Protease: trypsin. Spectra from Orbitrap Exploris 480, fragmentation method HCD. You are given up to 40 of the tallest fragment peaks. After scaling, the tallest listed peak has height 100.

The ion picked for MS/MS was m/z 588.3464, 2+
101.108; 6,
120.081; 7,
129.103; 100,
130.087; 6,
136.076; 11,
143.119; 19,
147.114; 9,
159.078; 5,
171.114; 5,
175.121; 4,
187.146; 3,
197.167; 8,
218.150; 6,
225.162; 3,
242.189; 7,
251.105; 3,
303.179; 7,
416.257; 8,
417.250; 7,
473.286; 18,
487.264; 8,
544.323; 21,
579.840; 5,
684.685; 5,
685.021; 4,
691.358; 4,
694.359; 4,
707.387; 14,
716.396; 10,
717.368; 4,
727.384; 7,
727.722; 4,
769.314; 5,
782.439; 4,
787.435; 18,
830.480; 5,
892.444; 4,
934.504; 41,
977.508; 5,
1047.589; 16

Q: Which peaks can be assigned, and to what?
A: y1 147.114, y2 218.150, y4 417.250, y7 716.396, y8 787.435, y9 934.504, y10 1047.589, b2 242.189, b8 830.480, y1-H2O 129.103, y1-NH3 130.087, b2-NH3 225.162, a1 101.108, imm(F) 120.081

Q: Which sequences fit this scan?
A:
1. KLFAEGLAQAK [99%]

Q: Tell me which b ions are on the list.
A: b2 and b8.